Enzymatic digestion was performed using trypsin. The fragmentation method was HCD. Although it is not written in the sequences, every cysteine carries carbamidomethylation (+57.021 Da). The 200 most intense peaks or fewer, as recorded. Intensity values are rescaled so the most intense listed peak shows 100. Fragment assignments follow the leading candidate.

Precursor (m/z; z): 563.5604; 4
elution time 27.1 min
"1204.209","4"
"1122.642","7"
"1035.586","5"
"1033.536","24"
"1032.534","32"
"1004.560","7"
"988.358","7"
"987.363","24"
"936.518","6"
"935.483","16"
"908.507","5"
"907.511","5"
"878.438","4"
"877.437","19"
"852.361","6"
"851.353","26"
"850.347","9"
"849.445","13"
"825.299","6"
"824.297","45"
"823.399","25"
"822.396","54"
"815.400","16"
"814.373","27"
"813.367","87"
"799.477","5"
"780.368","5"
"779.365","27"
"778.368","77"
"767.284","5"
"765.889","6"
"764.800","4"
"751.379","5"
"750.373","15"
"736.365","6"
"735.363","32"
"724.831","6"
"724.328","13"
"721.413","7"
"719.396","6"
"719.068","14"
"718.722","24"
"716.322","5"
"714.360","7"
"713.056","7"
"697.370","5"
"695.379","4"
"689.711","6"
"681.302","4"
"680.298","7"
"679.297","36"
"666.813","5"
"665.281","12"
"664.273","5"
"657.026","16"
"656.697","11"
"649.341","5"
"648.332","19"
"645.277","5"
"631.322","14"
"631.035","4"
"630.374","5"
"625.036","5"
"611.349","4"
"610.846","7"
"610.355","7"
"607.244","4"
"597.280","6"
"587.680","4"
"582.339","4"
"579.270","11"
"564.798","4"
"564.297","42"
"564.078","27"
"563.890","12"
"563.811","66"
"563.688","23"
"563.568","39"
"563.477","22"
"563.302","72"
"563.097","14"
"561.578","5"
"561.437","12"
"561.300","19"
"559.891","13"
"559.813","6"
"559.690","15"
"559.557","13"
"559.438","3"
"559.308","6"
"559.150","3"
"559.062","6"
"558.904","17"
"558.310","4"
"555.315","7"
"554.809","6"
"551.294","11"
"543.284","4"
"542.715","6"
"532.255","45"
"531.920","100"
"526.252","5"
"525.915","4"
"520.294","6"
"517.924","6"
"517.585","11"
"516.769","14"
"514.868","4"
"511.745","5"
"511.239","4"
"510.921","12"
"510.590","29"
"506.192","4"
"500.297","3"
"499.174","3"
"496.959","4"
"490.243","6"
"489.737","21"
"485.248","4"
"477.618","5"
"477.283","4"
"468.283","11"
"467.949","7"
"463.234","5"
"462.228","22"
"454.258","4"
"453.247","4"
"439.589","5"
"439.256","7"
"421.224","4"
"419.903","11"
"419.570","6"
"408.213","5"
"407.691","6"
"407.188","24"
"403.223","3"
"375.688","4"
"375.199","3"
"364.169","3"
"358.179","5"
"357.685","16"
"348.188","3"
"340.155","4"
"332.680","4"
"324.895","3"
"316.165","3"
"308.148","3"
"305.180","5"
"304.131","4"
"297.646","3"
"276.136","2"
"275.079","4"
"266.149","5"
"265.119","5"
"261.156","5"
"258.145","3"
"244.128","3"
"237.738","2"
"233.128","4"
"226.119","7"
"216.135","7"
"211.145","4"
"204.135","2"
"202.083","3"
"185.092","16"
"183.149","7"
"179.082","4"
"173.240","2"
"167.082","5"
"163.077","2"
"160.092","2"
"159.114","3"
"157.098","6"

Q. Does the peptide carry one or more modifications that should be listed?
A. The answer is no.

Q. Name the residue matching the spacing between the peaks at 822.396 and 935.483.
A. Taking the difference yields 113.087, in agreement with leucine or isoleucine (L/I), residue mass 113.084.

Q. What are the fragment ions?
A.
261.156  y2 +NK
375.199  y3 +N
462.228  y4 +S
561.300  y5 +V
648.332  y6 +S
735.363  y7 +S
822.396  y8 +S
935.483  y9 +L
1032.534  y10 +P
516.769  y10++
656.697  y18+++
689.711  y19+++ +V
718.722  y20+++ +S
185.092  b2 +PS
421.224  b4 +VH
332.680  b6++ +SR
453.247  b8++ +QL
1004.560  b9 +V
610.355  b11++ +SK
477.283  b13+++ +PL
244.128  y2-NH3
543.284  y5-H2O
721.413  y14-H2O++
167.082  b2-H2O
266.149  b3-H2O
157.098  a2
559.062  parent-H2O++++
559.308  parent-NH3++++
463.234  y4 isotope
477.618  b13+++ isotope
559.557  parent-NH3++++ isotope
559.813  parent-NH3++++ 2nd isotope
649.341  y6 isotope
657.026  y18+++ isotope
736.365  y7 isotope
823.399  y8 isotope
1033.536  y10 isotope

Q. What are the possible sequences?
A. PSVHSRQLVSKPLSSSVSNNK
Est. probability: 99%

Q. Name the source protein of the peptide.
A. YTH domain-containing protein 1 (YTHDC1, Q96MU7), residues 62 to 82.